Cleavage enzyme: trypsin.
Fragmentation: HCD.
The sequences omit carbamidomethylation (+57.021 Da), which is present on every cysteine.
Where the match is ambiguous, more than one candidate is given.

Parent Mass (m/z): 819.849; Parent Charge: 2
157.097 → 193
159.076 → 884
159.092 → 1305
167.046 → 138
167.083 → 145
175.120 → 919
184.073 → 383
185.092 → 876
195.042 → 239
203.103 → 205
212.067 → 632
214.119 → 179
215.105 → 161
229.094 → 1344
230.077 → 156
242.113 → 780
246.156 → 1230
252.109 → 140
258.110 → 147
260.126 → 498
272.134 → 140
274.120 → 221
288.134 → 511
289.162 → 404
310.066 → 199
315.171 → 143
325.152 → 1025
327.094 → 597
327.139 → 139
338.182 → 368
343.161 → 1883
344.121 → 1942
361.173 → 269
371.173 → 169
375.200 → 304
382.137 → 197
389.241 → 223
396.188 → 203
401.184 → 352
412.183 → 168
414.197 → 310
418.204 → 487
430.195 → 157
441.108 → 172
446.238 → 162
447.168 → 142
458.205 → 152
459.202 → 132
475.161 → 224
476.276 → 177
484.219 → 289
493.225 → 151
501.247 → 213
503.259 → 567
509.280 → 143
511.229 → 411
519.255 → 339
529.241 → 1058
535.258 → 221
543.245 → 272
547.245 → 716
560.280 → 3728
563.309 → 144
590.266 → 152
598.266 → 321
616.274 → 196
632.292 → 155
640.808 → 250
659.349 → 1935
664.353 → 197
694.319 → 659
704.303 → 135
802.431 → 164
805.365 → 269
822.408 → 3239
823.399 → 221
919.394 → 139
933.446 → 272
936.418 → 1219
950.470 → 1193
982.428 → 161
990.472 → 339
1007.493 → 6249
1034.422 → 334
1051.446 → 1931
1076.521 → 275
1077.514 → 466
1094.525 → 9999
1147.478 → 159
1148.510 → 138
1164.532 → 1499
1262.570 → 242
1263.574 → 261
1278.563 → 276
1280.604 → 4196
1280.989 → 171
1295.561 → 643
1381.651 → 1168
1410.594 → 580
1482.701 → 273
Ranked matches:
- NNDMLDNQFEENR [very strong]
Modifications: none
Calculated monoisotopic mass: 1637.6740 Da
Share of listed intensity explained: 25%
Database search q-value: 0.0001
Fragment matches: {"175.120": "y1", "289.162": "y2", "418.204": "y3", "547.245": "y4", "694.319": "y5", "936.418": "y7", "1051.446": "y8", "1164.532": "y9", "1295.561": "y10", "1410.594": "y11", "229.094": "b2", "344.121": "b3", "475.161": "b4", "272.134": "y2-NH3", "401.184": "y3-NH3", "529.241": "y4-H2O", "919.394": "y7-NH3", "1034.422": "y8-NH3", "212.067": "b2-NH3", "327.094": "b3-NH3", "447.168": "a4", "343.161": "LDN internal"}